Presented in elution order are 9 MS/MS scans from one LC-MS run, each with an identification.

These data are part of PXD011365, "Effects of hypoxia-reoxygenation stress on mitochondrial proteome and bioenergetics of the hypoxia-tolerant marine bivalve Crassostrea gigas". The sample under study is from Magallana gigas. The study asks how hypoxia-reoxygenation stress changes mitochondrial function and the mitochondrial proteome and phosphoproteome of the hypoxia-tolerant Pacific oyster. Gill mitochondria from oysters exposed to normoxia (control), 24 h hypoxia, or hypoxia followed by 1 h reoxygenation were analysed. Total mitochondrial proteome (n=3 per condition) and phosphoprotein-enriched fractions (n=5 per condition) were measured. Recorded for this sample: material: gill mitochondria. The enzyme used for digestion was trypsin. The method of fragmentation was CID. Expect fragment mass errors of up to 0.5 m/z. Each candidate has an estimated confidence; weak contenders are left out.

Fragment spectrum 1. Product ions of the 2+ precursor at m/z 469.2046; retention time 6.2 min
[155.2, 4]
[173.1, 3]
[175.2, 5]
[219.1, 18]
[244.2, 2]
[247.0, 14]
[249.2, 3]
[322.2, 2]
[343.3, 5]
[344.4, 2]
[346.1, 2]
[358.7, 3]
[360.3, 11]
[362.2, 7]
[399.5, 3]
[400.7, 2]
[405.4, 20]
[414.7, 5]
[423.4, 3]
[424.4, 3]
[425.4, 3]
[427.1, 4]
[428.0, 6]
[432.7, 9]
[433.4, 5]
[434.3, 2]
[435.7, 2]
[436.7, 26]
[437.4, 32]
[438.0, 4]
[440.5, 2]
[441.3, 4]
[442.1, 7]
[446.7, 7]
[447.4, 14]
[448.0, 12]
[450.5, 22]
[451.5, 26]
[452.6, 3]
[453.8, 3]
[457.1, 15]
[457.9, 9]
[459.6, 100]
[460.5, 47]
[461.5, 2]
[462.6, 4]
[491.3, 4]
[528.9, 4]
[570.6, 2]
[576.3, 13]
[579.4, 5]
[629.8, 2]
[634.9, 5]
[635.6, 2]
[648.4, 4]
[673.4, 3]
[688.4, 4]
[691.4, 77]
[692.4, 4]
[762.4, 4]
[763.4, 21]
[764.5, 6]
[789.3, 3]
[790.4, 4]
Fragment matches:
- 175.2: y_1 +R
- 360.3: y_3 +GQ
- 447.4: y_4 +S
- 576.3: y_5 +E
- 691.4: y_6 +D
- 790.4: y_7 +V
- 362.2: b_3 +M[Oxidation]VD
- 491.3: b_4 +E
- 763.4: b_7 +SGQ
- 343.3: y_3-NH3
- 673.4: y_6-H2O
- 219.1: a_2
- 692.4: y_6 isotope
- 764.5: b_7 isotope
ID: M[Oxidation]VDESGQR (almost certain)

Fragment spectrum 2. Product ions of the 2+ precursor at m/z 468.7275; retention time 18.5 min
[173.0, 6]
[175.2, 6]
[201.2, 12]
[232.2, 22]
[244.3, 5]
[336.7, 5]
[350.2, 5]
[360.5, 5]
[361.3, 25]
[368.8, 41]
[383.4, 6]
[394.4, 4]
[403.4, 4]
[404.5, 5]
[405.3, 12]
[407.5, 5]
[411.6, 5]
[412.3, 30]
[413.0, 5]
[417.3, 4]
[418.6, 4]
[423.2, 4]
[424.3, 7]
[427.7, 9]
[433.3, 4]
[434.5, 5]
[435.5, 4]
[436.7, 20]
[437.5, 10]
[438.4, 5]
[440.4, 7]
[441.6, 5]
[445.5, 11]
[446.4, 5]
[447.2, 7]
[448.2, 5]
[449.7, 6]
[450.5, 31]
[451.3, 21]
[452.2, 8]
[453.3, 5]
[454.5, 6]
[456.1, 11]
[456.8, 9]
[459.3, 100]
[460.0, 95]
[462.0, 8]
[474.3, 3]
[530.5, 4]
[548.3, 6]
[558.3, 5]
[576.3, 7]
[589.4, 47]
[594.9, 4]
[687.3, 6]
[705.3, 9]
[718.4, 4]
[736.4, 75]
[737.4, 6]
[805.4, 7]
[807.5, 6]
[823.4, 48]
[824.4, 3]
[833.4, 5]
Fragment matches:
- 175.2: y_1 +R
- 232.2: y_2 +G
- 361.3: y_3 +E
- 474.3: y_4 +L
- 589.4: y_5 +D
- 736.4: y_6 +M[Oxidation]
- 368.8: y_6++
- 823.4: y_7 +S
- 412.3: y_7++
- 201.2: b_2 +IS
- 576.3: b_5 +M[Oxidation]DL
- 705.3: b_6 +E
- 718.4: y_6-H2O
- 805.4: y_7-H2O
- 558.3: b_5-H2O
- 687.3: b_6-H2O
- 459.3: precursor-H2O++
- 737.4: y_6 isotope
- 824.4: y_7 isotope
ID: ISM[Oxidation]DLEGR (almost certain)

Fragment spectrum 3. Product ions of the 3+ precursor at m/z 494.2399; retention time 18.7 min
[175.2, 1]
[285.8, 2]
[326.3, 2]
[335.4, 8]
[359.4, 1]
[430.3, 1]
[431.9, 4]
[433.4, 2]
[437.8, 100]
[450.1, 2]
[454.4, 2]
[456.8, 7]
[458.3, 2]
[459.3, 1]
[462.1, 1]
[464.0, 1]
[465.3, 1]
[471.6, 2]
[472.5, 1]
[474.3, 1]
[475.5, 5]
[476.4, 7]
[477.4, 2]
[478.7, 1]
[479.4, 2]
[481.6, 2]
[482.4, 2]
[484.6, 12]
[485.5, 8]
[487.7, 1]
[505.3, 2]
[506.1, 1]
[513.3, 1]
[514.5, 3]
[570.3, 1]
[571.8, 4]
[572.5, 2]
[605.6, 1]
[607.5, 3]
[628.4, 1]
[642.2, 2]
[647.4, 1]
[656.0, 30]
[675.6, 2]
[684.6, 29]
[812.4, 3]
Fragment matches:
- 335.4: y_6++
- 450.1: y_8++ +ND
- 514.5: y_9++ +E
- 571.8: y_10++ +D
- 607.5: y_11++ +A
- 656.0: y_12++ +P
- 437.8: y_12+++
- 684.6: y_13++ +G
- 812.4: b_8
ID: IGPADENDVHTQGK (almost certain)

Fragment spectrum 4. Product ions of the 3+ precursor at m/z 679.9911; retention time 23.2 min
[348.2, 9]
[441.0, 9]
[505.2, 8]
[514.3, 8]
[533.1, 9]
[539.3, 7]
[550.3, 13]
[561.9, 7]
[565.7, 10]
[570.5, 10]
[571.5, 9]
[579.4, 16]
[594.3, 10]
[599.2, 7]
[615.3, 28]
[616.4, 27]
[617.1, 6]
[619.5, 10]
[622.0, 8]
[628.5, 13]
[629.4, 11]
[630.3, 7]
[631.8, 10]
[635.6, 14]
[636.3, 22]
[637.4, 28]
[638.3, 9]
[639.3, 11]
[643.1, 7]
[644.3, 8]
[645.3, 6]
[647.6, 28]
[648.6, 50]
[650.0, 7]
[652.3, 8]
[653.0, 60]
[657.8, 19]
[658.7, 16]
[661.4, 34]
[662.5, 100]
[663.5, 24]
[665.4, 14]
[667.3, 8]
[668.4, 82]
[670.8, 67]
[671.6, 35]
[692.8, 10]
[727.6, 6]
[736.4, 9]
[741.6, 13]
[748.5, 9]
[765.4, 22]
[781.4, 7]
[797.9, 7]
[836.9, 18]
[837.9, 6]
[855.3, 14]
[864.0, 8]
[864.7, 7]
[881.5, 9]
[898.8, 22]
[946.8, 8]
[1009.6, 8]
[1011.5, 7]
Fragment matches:
- 348.2: y_4
- 550.3: y_6 +SD
- 765.4: y_8 +QS
- 864.7: y_9 +V
- 1011.5: y_10 +M[Oxidation]
- 741.6: y_14++
- 797.9: y_15++ +L
- 855.3: y_17++ +GG
- 514.3: b_10++
- 561.9: y_11-H2O++
- 539.3: b_6-H2O
- 881.5: b_9-NH3
- 1009.6: b_10-H2O
- 628.5: b_12-H2O++
- 637.4: y_7 or b_12++
- 898.8: y_18++ or b_9
ID: QNSGGLNKVEM[Oxidation]VQSSDGSGK (almost certain)

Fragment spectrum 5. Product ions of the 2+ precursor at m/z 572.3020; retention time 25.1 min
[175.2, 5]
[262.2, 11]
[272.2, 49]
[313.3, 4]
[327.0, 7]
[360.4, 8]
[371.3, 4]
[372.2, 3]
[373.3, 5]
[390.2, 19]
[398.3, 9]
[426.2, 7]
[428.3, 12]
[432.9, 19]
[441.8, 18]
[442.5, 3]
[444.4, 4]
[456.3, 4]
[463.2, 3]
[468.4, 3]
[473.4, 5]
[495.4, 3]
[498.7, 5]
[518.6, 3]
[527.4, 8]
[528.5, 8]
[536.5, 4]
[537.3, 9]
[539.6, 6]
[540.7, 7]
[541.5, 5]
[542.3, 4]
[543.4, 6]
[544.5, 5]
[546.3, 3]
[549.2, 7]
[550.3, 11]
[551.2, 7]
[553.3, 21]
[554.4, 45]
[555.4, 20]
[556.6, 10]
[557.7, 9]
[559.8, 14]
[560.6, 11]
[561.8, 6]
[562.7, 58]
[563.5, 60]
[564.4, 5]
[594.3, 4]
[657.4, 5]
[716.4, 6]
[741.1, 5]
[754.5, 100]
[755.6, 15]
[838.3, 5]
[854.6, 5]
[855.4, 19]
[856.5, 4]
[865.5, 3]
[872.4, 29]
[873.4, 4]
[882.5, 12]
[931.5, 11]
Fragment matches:
- 175.2: y_1 +R
- 272.2: y_2 +P
- 371.3: y_3 +V
- 428.3: y_4 +G
- 657.4: y_6 +TQ
- 754.5: y_7 +P
- 882.5: y_8 +Q
- 441.8: y_8++
- 262.2: b_2 +FN
- 390.2: b_3 +Q
- 716.4: b_6 +PTQ
- 872.4: b_8 +GV
- 865.5: y_8-NH3
- 432.9: y_8-H2O++
- 373.3: b_3-NH3
- 855.4: b_8-NH3
- 563.5: precursor-H2O++
- 755.6: y_7 isotope
- 856.5: b_8-NH3 isotope
- 873.4: b_8 isotope
ID: FNQPTQGVPR (almost certain)

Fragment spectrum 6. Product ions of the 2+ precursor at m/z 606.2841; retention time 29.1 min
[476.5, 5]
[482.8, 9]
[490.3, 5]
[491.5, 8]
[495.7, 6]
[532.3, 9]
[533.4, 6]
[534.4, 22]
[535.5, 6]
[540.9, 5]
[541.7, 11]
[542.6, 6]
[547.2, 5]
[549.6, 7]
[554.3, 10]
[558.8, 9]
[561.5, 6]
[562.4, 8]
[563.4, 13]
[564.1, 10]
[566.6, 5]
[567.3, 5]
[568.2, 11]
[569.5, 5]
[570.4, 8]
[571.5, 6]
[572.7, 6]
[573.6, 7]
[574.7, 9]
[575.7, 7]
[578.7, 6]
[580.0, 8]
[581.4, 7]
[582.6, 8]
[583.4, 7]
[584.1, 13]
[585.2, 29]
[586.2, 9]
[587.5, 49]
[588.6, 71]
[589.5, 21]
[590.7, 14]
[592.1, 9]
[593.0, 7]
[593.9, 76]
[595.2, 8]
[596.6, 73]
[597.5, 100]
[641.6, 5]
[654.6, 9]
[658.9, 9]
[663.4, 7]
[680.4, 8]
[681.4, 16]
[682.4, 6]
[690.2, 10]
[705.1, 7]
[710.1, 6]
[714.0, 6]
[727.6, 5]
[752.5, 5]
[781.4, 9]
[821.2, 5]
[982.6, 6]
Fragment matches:
- 680.4: y_6
- 781.4: y_7 +T
- 982.6: y_9 +SN
- 532.3: b_5
- 585.2: b_6-H2O
- 597.5: precursor-H2O++
ID: DNSNTADFVTK (highly likely)

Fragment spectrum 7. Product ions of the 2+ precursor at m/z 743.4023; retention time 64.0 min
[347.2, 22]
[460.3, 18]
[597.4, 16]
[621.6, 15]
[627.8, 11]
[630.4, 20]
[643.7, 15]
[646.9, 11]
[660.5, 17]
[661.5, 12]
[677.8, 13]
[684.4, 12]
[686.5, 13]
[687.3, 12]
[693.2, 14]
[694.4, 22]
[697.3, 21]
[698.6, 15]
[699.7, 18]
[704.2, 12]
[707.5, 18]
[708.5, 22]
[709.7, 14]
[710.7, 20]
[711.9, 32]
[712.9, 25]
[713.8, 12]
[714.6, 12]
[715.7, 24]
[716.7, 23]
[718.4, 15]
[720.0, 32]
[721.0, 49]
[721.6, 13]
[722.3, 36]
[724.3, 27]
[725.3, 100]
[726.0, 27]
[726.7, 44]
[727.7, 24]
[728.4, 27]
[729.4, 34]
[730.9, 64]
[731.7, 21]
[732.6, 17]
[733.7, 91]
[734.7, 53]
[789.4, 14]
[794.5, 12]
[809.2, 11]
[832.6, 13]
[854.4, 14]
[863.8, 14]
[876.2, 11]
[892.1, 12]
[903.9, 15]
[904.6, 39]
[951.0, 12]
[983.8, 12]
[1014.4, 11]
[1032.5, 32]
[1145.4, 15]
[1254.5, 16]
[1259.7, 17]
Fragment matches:
- 347.2: y_3 +DGR
- 460.3: y_4 +L
- 660.5: y_6 +SL
- 789.4: y_7 +E
- 904.6: y_8 +D
- 1032.5: y_9 +Q
- 1145.4: y_10 +L
- 1259.7: y_11 +N
- 630.4: y_11++
- 697.3: b_6
ID: LLNLQDESLLDGR (almost certain)

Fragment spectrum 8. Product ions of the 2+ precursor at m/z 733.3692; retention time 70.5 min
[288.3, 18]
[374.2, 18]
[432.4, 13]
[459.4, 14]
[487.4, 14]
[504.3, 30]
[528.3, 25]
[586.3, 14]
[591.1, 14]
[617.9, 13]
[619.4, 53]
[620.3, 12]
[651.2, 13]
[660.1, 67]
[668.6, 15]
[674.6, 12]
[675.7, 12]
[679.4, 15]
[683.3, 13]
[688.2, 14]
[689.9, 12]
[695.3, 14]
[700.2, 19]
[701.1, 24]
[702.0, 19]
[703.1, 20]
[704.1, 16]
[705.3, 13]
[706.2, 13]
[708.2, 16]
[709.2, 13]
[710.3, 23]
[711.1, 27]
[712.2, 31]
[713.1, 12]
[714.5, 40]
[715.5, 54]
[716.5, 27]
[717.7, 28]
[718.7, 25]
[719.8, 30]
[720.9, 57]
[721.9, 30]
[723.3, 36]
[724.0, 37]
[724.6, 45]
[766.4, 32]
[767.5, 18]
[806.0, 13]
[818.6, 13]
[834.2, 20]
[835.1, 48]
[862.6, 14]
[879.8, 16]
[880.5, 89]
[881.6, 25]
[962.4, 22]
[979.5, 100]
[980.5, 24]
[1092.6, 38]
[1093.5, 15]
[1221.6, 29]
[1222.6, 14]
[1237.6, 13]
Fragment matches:
- 288.3: y_2 +LR
- 504.3: y_4 +SE
- 619.4: y_5 +D
- 766.4: y_6 +F
- 880.5: y_7 +N
- 979.5: y_8 +V
- 1092.6: y_9 +I
- 1221.6: y_10 +E
- 660.1: y_11++ +P
- 374.2: b_3 +FPE
- 487.4: b_4 +I
- 586.3: b_5 +V
- 962.4: b_8 +NFD
- 683.3: b_6-NH3
- 459.4: a_4
- 724.6: precursor-H2O++
- 620.3: y_5 isotope
- 767.5: y_6 isotope
- 881.6: y_7 isotope
- 980.5: y_8 isotope
- 1093.5: y_9 isotope
- 1222.6: y_10 isotope
ID: FPEIVNFDSELR (almost certain)

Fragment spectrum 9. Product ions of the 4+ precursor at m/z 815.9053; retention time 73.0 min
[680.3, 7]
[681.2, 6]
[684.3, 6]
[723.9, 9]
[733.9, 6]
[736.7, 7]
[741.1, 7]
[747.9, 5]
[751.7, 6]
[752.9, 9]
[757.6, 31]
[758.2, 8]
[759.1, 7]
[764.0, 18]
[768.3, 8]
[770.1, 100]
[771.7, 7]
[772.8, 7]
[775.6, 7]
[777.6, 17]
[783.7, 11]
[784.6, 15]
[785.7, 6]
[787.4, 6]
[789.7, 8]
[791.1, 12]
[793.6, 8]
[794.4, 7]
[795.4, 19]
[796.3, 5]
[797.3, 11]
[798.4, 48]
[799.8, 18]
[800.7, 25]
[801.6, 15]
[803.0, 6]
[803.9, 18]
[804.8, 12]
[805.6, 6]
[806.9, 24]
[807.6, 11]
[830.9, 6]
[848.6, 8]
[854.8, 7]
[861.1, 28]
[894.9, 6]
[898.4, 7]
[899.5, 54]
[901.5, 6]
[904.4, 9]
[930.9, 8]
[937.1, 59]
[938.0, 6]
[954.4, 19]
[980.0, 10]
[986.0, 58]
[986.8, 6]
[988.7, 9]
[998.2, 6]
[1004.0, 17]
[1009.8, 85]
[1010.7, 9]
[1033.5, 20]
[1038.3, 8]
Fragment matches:
- 901.5: y_9
- 770.1: y_21+++
- 899.5: y_25+++
- 937.1: y_26+++ +L
- 986.0: y_27+++ +M[Oxidation]
- 1009.8: y_28+++ +A
- 768.3: b_7
- 954.4: b_9 +AD
ID: YAAM[Oxidation]LDSADIRDDLDLVTEVHSPSGEVVAR (highly likely)